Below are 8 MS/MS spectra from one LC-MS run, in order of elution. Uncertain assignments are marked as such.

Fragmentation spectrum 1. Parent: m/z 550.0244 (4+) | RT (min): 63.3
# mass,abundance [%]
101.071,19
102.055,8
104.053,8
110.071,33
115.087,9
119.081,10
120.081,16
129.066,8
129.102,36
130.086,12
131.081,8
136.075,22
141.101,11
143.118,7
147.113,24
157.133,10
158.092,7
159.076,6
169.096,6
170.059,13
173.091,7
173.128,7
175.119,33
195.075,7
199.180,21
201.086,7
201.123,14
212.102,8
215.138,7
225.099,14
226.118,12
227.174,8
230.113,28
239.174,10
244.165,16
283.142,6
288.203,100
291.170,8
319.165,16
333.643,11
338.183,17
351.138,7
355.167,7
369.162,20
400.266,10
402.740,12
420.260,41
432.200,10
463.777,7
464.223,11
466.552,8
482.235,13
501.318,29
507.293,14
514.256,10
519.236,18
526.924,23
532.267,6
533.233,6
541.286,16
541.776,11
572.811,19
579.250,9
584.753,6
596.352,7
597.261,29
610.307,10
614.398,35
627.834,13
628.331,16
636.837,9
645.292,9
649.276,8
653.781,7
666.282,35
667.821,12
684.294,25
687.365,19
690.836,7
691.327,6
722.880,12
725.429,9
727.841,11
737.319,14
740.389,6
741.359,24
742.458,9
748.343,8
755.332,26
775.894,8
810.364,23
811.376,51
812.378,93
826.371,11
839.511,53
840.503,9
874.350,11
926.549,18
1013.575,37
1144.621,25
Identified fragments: no ion series assigned
Best match: none found

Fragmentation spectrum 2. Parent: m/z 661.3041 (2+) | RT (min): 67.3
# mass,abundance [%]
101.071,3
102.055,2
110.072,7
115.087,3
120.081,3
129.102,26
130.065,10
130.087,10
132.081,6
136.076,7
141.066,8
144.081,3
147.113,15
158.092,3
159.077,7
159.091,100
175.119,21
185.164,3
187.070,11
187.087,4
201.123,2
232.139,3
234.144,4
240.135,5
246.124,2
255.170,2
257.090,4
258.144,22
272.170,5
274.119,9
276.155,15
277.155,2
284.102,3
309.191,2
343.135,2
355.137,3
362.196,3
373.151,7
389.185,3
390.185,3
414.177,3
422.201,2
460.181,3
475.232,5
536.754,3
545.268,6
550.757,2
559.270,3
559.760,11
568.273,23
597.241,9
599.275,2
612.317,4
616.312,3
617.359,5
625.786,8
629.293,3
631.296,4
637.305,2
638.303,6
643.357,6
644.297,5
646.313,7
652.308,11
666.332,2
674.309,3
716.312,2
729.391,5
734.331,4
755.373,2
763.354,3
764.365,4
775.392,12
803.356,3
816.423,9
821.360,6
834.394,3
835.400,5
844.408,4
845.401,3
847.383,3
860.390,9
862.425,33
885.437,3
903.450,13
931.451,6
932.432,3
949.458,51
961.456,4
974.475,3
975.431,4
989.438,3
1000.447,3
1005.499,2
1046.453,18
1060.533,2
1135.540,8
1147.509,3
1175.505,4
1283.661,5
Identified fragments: 147.113 (y1 +K) | 276.155 (y2 +E) | 775.392 (y6) | 862.425 (y7 +S) | 949.458 (y8 +S) | 475.232 (y8++) | 1135.540 (y9 +W) | 568.273 (y9++) | 625.786 (y10++ +D) | 187.070 (b2 +AD) | 373.151 (b3 +W) | 460.181 (b4 +S) | 1046.453 (b9) | 1175.505 (b10 +E) | 129.102 (y1-H2O) | 130.087 (y1-NH3) | 258.144 (y2-H2O) | 644.297 (y5-H2O) | 844.408 (y7-H2O) | 845.401 (y7-NH3) | 931.451 (y8-H2O) | 932.432 (y8-NH3) | 559.270 (y9-H2O++) | 559.760 (y9-NH3++) | 355.137 (b3-H2O) | 159.077 (a2) | 1147.509 (a10) | 201.123 (internal SL) | 246.124 (internal WS-CO) | 274.119 (internal WS) | 102.055 (immonium E) | 159.091 (immonium W)
Best match: ADWSSLS(+27.99)RDEK (confidence 80%) or something else (confidence 20%)

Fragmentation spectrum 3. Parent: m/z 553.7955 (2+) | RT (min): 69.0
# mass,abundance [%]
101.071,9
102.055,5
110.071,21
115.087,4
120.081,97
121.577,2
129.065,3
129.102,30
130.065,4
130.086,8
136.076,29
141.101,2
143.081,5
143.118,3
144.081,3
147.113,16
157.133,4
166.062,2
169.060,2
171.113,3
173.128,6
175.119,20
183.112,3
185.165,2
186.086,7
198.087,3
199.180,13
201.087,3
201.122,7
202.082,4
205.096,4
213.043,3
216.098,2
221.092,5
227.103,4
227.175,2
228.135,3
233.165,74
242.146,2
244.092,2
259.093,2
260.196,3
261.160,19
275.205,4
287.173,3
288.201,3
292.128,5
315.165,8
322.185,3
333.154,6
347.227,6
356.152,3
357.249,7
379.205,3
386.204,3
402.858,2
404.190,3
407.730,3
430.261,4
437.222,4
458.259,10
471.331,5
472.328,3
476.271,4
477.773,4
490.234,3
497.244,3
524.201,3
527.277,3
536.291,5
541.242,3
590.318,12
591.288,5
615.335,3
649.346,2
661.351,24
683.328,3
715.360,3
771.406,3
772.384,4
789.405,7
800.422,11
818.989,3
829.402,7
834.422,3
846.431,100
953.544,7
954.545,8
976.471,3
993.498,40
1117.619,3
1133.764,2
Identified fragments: 147.113 (y1 +K) | 260.196 (y2 +L) | 347.227 (y3 +S) | 476.271 (y4 +T(+27.99)) | 590.318 (y5 +N) | 661.351 (y6 +A) | 789.405 (y7 +Q) | 846.431 (y8 +G) | 993.498 (y9 +F) | 261.160 (b2 +IF) | 129.102 (y1-H2O) | 130.086 (y1-NH3) | 458.259 (y4-H2O) | 771.406 (y7-H2O) | 772.384 (y7-NH3) | 386.204 (y7-H2O++) | 829.402 (y8-NH3) | 976.471 (y9-NH3) | 233.165 (a2) | 173.128 (internal SL-CO) | 183.112 (internal SL-H2O) | 186.086 (internal GQ) | 201.122 (internal SL) | 205.096 (internal FG) | 216.098 (internal NT(+27.99)-CO) | 244.092 (internal NT(+27.99)) | 333.154 (internal FGQ) | 404.190 (internal FGQA) | 101.071 (immonium Q) | 120.081 (immonium F)
Best match: IFGQANT(+27.99)SLK (confidence 85%) or IFGQANTS(+27.99)LK (confidence 5%)
PTMs: formylation on T7
Matched intensity: 64%
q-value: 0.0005
Species: Mus musculus

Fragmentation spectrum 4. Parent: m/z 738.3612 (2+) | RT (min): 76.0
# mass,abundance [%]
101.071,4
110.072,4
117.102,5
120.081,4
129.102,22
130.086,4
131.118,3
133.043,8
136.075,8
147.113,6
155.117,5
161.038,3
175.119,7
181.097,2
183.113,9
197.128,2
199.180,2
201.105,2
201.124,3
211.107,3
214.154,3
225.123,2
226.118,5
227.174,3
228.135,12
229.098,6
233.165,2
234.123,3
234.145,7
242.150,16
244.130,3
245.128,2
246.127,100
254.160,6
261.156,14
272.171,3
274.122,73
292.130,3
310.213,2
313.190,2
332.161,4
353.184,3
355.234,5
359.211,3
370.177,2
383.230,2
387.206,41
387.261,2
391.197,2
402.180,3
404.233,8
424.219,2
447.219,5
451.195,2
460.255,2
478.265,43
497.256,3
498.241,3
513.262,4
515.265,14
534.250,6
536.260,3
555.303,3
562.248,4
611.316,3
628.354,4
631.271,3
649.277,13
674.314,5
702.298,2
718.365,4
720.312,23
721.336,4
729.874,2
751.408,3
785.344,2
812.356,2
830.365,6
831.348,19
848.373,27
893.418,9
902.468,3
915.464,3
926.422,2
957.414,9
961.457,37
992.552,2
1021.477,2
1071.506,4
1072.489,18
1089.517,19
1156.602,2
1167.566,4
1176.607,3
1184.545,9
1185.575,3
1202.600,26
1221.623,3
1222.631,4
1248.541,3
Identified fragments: 147.113 (y1 +K) | 261.156 (y2 +N) | 447.219 (y4 +GE) | 534.250 (y5 +S) | 649.277 (y6 +S(+27.99)) | 720.312 (y7 +A) | 848.373 (y8 +Q) | 961.457 (y9 +I) | 1089.517 (y10 +Q) | 1202.600 (y11 +L) | 274.122 (b2 +C(+57.02)L) | 387.206 (b3 +L) | 515.265 (b4 +Q) | 628.354 (b5 +I) | 129.102 (y1-H2O) | 130.086 (y1-NH3) | 244.130 (y2-NH3) | 631.271 (y6-H2O) | 702.298 (y7-H2O) | 830.365 (y8-H2O) | 831.348 (y8-NH3) | 1071.506 (y10-H2O) | 1072.489 (y10-NH3) | 536.260 (y10-H2O++) | 1185.575 (y11-NH3) | 497.256 (b4-H2O) | 498.241 (b4-NH3) | 611.316 (b5-NH3) | 133.043 (a1) | 246.127 (a2) | 359.211 (a3) | 199.180 (internal LL-CO) | 214.154 (internal LQ-CO) | 227.174 (internal LL) | 242.150 (internal LQ) | 313.190 (internal IQA) | 355.234 (internal LLQ) | 101.071 (immonium Q)
Best match: C(+57.02)LLQIQAS(+27.99)SGENK (confidence 65%) or C(+57.02)LLQIQASS(+27.99)GENK (confidence 25%)
Species: Mus musculus

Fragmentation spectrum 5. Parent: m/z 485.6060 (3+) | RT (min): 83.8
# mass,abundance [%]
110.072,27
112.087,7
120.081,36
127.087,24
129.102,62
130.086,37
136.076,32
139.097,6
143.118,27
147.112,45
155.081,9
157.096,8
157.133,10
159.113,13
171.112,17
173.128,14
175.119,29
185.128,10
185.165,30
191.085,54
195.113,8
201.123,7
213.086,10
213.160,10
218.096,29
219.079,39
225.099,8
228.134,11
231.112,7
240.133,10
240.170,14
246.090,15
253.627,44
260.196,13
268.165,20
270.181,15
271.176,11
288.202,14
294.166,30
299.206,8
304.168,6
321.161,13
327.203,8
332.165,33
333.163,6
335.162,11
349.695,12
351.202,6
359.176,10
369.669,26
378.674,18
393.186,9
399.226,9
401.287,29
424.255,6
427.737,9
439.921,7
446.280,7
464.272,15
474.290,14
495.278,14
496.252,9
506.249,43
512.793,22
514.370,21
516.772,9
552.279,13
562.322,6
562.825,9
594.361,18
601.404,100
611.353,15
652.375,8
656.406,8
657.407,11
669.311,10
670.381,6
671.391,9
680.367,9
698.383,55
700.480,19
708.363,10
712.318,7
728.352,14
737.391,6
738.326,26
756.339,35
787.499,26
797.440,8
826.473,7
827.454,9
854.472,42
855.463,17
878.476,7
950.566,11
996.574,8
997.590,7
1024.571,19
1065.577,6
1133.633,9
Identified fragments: 147.112 (y1 +K) | 260.196 (y2 +L) | 474.290 (y4 +S(+27.99)V) | 611.353 (y5 +H) | 698.383 (y6 +S) | 349.695 (y6++) | 797.440 (y7 +V) | 399.226 (y7++) | 854.472 (y8 +G) | 427.737 (y8++) | 1024.571 (y10 +GL) | 512.793 (y10++) | 562.322 (y11++ +V) | 219.079 (b2 +M(+15.99)A) | 332.165 (b3 +L) | 129.102 (y1-H2O) | 130.086 (y1-NH3) | 680.367 (y6-H2O) | 155.081 (b2-CH4SO) | 268.165 (b3-CH4SO) | 424.255 (b5-CH4SO) | 594.361 (b7-CH4SO) | 191.085 (a2) | 304.168 (a3) | 464.272 (p-CH4SO+++) | 228.134 (internal GLG) | 270.181 (internal LVG) | 327.203 (internal VGLG) | 110.072 (immonium H)
Best match: M(+15.99)ALVGLGVSHS(+27.99)VLK (confidence 85%) or something else (confidence 15%)
PTMs: oxidation on M1 and formylation on S11
Matched intensity: 36%
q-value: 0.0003
Species: Mus musculus

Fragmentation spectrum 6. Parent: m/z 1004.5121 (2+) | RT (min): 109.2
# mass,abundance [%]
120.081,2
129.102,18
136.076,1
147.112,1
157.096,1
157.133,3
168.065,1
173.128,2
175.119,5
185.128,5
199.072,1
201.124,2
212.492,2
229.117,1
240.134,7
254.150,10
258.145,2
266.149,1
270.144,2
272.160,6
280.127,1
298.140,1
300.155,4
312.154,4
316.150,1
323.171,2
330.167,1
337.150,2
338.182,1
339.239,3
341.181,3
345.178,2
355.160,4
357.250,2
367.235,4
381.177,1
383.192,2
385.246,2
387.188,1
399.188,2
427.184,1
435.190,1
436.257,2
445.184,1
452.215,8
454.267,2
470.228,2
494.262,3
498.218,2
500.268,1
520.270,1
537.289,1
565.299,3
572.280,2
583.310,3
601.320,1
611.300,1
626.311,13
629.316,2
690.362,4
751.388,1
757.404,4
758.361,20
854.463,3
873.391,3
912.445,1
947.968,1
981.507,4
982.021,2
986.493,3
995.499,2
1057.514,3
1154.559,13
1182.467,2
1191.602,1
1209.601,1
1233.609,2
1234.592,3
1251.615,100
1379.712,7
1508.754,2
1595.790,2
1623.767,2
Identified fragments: 175.119 (y1 +R) | 338.182 (y2 +Y) | 572.280 (y4 +AY) | 758.361 (y5 +W) | 873.391 (y6 +D) | 1057.514 (y8 +AI) | 1154.559 (y9 +P) | 1251.615 (y10 +P) | 626.311 (y10++) | 1379.712 (y11 +K) | 690.362 (y11++) | 1508.754 (y12 +E) | 1623.767 (y13 +S(+27.99)) | 912.445 (y15++ +SL) | 947.968 (y16++ +A) | 185.128 (b2 +LA) | 272.160 (b3 +S) | 385.246 (b4 +L) | 500.268 (b5 +S(+27.99)) | 629.316 (b6 +E) | 757.404 (b7 +K) | 854.463 (b8 +P) | 1233.609 (y10-H2O) | 1234.592 (y10-NH3) | 254.150 (b3-H2O) | 367.235 (b4-H2O) | 611.300 (b6-H2O) | 157.133 (a2) | 357.250 (a4) | 601.320 (a6) | 995.499 (p-H2O++) | 173.128 (internal SL-CO) | 201.124 (internal SL) | 229.117 (internal LS(+27.99)) | 240.134 (internal EK-H2O) | 258.145 (internal EK) | 266.149 (internal PPA) | 298.140 (internal SLS(+27.99)-H2O) | 300.155 (internal AID) | 316.150 (internal SLS(+27.99)) | 387.188 (internal ASLS(+27.99)) | 494.262 (internal PPAID) | 136.076 (immonium Y)
Best match: LASLS(+27.99)EKPPAIDWAYYR (confidence 90%)
PTMs: formylation on S5
Matched intensity: 72%
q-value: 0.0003
Species: Mus musculus

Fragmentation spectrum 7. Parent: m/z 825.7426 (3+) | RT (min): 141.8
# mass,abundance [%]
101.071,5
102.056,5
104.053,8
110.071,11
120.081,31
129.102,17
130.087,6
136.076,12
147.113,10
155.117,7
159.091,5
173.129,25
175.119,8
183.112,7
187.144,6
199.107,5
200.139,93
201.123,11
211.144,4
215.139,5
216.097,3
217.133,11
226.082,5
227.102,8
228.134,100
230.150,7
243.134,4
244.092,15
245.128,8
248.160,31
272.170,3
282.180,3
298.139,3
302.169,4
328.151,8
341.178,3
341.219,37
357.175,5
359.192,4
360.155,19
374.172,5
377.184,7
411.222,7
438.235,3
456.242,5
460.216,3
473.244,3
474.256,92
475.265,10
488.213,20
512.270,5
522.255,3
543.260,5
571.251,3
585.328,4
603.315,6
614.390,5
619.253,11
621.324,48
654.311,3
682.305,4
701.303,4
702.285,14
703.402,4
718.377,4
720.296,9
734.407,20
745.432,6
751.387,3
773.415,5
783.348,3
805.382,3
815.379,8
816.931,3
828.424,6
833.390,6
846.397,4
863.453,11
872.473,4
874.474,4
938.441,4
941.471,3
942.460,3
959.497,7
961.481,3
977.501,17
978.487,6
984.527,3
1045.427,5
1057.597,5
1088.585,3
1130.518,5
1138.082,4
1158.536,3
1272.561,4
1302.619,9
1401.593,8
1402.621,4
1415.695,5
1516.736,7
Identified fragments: 147.113 (y1 +K) | 248.160 (y2 +T) | 474.256 (y4 +PE) | 621.324 (y5 +F) | 734.407 (y6 +I) | 863.453 (y7 +E) | 977.501 (y8 +N) | 1302.619 (y11 +DD(-18.01)L) | 1415.695 (y12 +I) | 228.134 (b2 +NI) | 341.219 (b3 +I) | 828.424 (b7) | 129.102 (y1-H2O) | 130.087 (y1-NH3) | 230.150 (y2-H2O) | 359.192 (y3-H2O) | 456.242 (y4-H2O) | 603.315 (y5-H2O) | 200.139 (a2) | 187.144 (internal TI-CO) | 199.107 (internal PE-CO) | 211.144 (internal IP) | 215.139 (internal TI) | 216.097 (internal DQ-CO) | 217.133 (internal PF-CO) | 227.102 (internal PE) | 243.134 (internal EI) | 244.092 (internal DQ) | 245.128 (internal PF) | 328.151 (internal PET) | 357.175 (internal LNE) | 360.155 (internal PFD) | 374.172 (internal FPE) | 488.213 (internal PFDQ) | 619.253 (internal PFDQM) | 101.071 (immonium Q) | 102.056 (immonium E) | 104.053 (immonium M) | 120.081 (immonium F)
Best match: NIIPFDQMTIDD(-18.01)LNEIFPETK (confidence 60%) or NIIPFDQMTID(-18.01)DLNEIFPETK (confidence 20%) or something else (confidence 20%)

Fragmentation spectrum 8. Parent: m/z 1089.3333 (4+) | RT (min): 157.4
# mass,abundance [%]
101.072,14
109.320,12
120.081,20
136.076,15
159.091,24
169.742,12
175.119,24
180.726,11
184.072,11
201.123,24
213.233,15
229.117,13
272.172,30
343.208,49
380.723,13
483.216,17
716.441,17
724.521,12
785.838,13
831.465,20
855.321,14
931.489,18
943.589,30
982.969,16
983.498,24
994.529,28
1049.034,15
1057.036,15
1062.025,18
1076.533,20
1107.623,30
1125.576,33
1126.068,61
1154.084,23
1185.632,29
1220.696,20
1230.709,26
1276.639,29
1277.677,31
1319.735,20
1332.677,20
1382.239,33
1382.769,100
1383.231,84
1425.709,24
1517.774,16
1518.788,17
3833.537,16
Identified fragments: 175.119 (y1 +R) | 272.172 (y2 +P) | 343.208 (y3 +A) | 716.441 (y6 +FIL) | 831.465 (y7 +D) | 994.529 (y8 +Y) | 1107.623 (y9 +I) | 1220.696 (y10 +L) | 983.498 (b17++) | 1076.533 (b18++ +W) | 1126.068 (b19++ +V) | 1276.639 (b22++ +GPF) | 1425.709 (b26++) | 1517.774 (b28++ +LA) | 120.081 (immonium F) | 136.076 (immonium Y) | 159.091 (immonium W)
Best match: SFGSAVLTRNFSN(+0.98)HWIFWVGPFIGGALAVLIYDFILAPR with an M+1 precursor (confidence 45%) or SFGSAVLTRN(+0.98)FSNHWIFWVGPFIGGALAVLIYDFILAPR with an M+1 precursor (confidence 40%)
Species: Mus musculus

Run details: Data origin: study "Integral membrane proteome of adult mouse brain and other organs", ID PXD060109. Sample organism: Mus musculus. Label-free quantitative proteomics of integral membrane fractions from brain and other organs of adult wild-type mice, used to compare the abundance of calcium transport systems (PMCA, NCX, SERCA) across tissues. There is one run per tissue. Proteins were subjected to digestion with trypsin.